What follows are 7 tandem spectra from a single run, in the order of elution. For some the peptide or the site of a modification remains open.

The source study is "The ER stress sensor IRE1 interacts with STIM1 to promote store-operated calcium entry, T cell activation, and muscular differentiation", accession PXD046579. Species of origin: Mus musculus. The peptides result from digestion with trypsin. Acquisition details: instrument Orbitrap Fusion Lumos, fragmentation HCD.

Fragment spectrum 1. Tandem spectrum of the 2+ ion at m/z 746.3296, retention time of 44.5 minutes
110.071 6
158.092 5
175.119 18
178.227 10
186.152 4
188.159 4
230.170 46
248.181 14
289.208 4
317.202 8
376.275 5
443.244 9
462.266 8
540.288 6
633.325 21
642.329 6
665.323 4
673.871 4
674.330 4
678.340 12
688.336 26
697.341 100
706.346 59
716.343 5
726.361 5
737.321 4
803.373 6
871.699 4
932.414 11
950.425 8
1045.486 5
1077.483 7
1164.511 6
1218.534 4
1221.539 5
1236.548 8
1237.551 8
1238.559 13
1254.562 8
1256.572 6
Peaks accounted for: 175.119 y(1); 462.266 y(4); 678.340 y(6); 317.202 b(1); 158.092 y(1)-NH3; 1077.483 y(11)-H3PO4; 443.244 b(3)-H3PO4; 716.343 b(6)-H3PO4; 803.373 b(7)-H3PO4; 932.414 b(8)-H3PO4; 1045.486 b(9)-H3PO4; 289.208 a(1); 697.341 parent-H3PO4^2+; 737.321 parent-H2O^2+; 230.170 cleaved tag
Candidates:
1) (tmt)-SGS(ph)GSESELSSR (prob. 0.70)
2) (tmt)-SGSGS(ph)ESELSSR (prob. 0.25)
These differ only in where the modification sits.
Protein's organism: Mus musculus

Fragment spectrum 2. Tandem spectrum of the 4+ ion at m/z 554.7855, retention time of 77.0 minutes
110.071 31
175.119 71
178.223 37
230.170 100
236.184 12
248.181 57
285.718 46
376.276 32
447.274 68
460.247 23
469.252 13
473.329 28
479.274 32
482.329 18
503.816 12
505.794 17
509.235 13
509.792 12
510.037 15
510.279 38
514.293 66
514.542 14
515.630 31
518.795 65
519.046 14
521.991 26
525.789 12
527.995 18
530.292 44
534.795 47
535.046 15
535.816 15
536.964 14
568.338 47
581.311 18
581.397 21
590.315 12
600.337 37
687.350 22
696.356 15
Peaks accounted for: 175.119 y(1); 510.279 y(4); 509.235 y(8)^2+; 479.274 b(6)^2+; 535.816 b(7)^2+; 600.337 b(8)^2+; 460.247 y(8)-H3PO4^2+; 581.311 y(10)-H3PO4^2+; 687.350 y(12)-H3PO4^2+; 482.329 b(2)-NH3; 581.397 b(3)-NH3; 530.292 parent-H3PO4^4+; 110.071 imm. H; 230.170 cleaved tag
Candidates:
1) (tmt)-RIVM(ox)PDLEPSRS(ph)PTHR (prob. 0.85)
2) (tmt)-RIVM(ox)PDLEPS(ph)RSPTHR (prob. 0.05)
These differ only in where the modification sits.
Mass error: -0.3 ppm | Backbone bonds with an ion: 5 of 15 | Protein's organism: Mus musculus | Residues the ladder does not order: R1-D6, P9-S12, P13-H15

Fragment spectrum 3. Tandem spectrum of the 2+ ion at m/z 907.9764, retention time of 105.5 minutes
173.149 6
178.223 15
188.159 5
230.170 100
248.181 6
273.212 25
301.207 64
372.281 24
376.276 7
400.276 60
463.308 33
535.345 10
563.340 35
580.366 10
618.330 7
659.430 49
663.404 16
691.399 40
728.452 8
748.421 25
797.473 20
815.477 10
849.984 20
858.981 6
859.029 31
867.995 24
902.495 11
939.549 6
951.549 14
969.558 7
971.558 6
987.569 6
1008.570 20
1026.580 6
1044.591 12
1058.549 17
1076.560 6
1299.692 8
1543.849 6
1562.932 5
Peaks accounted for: 463.308 y(2); 659.430 y(4); 301.207 b(1); 400.276 b(2); 563.340 b(3); 691.399 b(4); 748.421 b(5); 902.495 b(7); 728.452 y(5)-H3PO4; 815.477 y(6)-H3PO4; 969.558 y(8)-H3PO4; 1026.580 y(9)-H3PO4; 1058.549 b(9)-H3PO4; 273.212 a(1); 372.281 a(2); 535.345 a(3); 663.404 a(4); 230.170 cleaved tag
Candidates:
1) (tmt)-AVYQGPGSS(ph)PVK(tmt)S (prob. 0.90)
2) (tmt)-AVYQGPGS(ph)SPVK(tmt)S (prob. 0.05)
These differ only in where the modification sits.
Mass error: +0.1 ppm | Backbone bonds with an ion: 8 of 12 | Protein's organism: Mus musculus | Residues the ladder does not order: P6-G7, S8-S9, P10-V11, K12-S13

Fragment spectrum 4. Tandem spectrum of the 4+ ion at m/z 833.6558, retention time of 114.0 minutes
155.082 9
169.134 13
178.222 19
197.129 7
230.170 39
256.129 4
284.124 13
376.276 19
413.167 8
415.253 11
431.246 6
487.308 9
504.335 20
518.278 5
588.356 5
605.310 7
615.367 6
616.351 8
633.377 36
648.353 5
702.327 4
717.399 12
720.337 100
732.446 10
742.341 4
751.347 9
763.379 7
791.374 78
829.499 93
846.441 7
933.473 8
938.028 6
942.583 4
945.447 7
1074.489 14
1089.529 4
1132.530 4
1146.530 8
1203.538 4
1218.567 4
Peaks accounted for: 376.276 y(1); 504.335 y(2); 633.377 y(3); 732.446 y(4); 829.499 y(5); 415.253 y(5)^2+; 942.583 y(6); 938.028 y(12)^2+; 431.246 b(2); 518.278 b(3); 605.310 b(4); 720.337 b(5); 791.374 b(6); 945.447 b(8); 1074.489 b(9); 1203.538 b(10); 487.308 y(2)-NH3; 615.367 y(3)-H2O; 616.351 y(3)-NH3; 702.327 b(5)-H2O; 1146.530 b(18)-H3PO4^2+; 763.379 a(6); 155.082 internal-PG; 169.134 internal-PV-CO; 197.129 internal-PV; 284.124 internal-DAP; 413.167 internal-PGEE; 588.356 internal-TEK(tmt); 717.399 internal-ETEK(tmt); 230.170 cleaved tag
Candidates:
1) (tmt)-SNSSDAPGEESS(ph)SETEK(tmt)EIPVEQK(tmt) (prob. 0.50)
2) (tmt)-SNSSDAPGEES(ph)SSETEK(tmt)EIPVEQK(tmt) (prob. 0.30)
3) (tmt)-SNSSDAPGEESSS(ph)ETEK(tmt)EIPVEQK(tmt) (prob. 0.10)
These differ only in where the modification sits.
Protein's organism: Mus musculus

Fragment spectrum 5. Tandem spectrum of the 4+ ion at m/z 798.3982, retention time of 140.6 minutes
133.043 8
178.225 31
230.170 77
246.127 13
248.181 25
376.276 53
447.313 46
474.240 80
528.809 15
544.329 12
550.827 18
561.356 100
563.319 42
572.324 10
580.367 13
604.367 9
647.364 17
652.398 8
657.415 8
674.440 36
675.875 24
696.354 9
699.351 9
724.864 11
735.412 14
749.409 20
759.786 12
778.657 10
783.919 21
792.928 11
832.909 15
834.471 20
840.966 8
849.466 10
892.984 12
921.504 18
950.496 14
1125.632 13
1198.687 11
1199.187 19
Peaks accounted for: 376.276 y(1); 447.313 y(2); 561.356 y(3); 674.440 y(4); 834.471 y(5); 921.504 y(6); 474.240 b(2); 699.351 b(4); 528.809 b(5)^2+; 696.354 b(8)^2+; 724.864 b(9)^2+; 544.329 y(3)-NH3; 657.415 y(4)-NH3; 1125.632 b(6)-H3PO4; 563.319 b(6)-H3PO4^2+; 647.364 b(8)-H3PO4^2+; 675.875 b(9)-H3PO4^2+; 749.409 b(10)-H3PO4^2+; 792.928 b(11)-H3PO4^2+; 832.909 b(11)-H2O^2+; 849.466 b(12)-H3PO4^2+; 892.984 b(13)-H3PO4^2+; 950.496 b(14)-H3PO4^2+; 133.043 imm. C(cam); 230.170 cleaved tag
Candidates:
1) (tmt)-EDPQK(tmt)S(ph)PAGFSLSDSNASC(cam)INAK(tmt) (prob. 0.99)
Mass error: +0.5 ppm | Backbone bonds with an ion: 11 of 22 | Protein's organism: Mus musculus | Residues the ladder does not order: E1-D2, P3-Q4, S6-A8, F10-A17

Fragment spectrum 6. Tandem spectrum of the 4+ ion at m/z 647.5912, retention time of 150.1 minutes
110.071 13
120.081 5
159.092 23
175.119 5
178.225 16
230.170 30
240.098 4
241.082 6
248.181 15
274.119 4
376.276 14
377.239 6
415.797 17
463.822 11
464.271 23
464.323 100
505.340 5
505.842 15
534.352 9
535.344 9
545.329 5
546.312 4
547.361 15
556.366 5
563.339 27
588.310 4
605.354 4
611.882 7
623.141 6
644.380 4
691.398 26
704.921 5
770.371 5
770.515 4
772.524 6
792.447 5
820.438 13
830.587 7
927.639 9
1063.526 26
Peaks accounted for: 376.276 y(1); 830.587 y(3); 415.797 y(3)^2+; 927.639 y(4); 464.323 y(4)^2+; 605.354 y(6)^2+; 377.239 b(1); 464.271 b(2); 563.339 b(3); 691.398 b(4); 820.438 b(5); 1063.526 b(7); 505.842 y(5)-H3PO4^2+; 546.312 y(5)-NH3^2+; 556.366 y(6)-H3PO4^2+; 545.329 b(3)-H2O; 535.344 a(3); 792.447 a(5); 120.081 imm. F; 159.092 imm. W; 230.170 cleaved tag
Candidates:
1) (tmt)-FSVQEQDWETT(ph)PPK(tmt)K(tmt) (prob. 0.95)
Mass error: +0.7 ppm | Backbone bonds with an ion: 10 of 14 | Protein's organism: Mus musculus | Residues the ladder does not order: Q6-D7, W8-E9, T10-T11, P13-K14

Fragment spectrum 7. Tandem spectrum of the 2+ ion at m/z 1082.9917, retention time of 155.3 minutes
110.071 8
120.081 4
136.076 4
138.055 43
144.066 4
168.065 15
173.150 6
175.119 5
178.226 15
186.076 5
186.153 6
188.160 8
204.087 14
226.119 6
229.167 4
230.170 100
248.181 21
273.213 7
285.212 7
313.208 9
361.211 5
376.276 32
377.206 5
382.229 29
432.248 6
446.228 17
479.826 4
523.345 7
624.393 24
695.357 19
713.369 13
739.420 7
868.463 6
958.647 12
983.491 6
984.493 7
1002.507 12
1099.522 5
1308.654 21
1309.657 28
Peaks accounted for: 376.276 y(1); 523.345 y(2); 624.393 y(3); 739.420 y(4); 868.463 y(5); 983.491 y(6); 1308.654 y(9); 377.206 b(1); 446.228 b(2)-H3PO4; 120.081 imm. F; 230.170 cleaved tag; 984.493 y(6) M+1; 1309.657 y(9) M+1
Candidates:
1) (tmt)-M(ox)S(ph)PTDPLDDEDTFK(tmt) (prob. 0.95)
Mass error: -0.0 ppm | Backbone bonds with an ion: 8 of 13 | Protein's organism: Mus musculus | Residues the ladder does not order: S2-D5, P6-D8